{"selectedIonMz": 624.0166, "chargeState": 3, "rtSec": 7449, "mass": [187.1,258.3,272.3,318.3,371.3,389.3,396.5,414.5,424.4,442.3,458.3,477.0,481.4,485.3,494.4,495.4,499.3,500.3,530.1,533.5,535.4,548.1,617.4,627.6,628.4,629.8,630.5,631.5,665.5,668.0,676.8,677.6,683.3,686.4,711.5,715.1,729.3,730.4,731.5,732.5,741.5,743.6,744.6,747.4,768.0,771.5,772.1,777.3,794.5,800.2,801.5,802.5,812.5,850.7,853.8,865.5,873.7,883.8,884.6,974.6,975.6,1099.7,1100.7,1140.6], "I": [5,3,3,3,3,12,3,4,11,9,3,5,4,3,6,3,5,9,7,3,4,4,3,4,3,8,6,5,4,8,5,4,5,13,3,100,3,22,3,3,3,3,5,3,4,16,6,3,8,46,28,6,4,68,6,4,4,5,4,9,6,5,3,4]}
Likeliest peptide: GLTGLGLAEAK(+58.01)ALVEAGNK
Conf.: 75%
Peaks accounted for: 272.3 = b3 | 318.3 = y3 | 389.3 = y4 | 424.4 = b5-H2O | 442.3 = b5 | 481.4 = b6-H2O | 494.4 = y9 2+ | 499.3 = b6 | 500.3 = y5-H2O | 530.1 = y10 2+ | 535.4 = b11 2+ | 617.4 = y6 | 668.0 = b14-H2O 2+ | 683.3 = b8 | 686.4 = y13 2+ | 715.1 = y14 2+ | 730.4 = y7 | 731.5 = y7 13C | 741.5 = b15 2+ | 771.5 = y15 2+ | 794.5 = b9-H2O | 800.2 = y16 2+ | 801.5 = y8 | 802.5 = y8 13C | 812.5 = b9 | 850.7 = y17 2+ | 865.5 = b10-H2O | 1140.6 = b12

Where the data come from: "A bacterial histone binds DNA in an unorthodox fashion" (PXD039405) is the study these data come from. Sample details: organism: Bdellovibrio bacteriovorus; material: cells; extract: sucrose gradient top fraction (soluble cytosolic proteins); method: LTQ Orbitrap Velos, CID, 120 min stepped gradient. Digest: trypsin. Fragmentation was done with CID. MS2 resolution: low (0.5 m/z tolerance).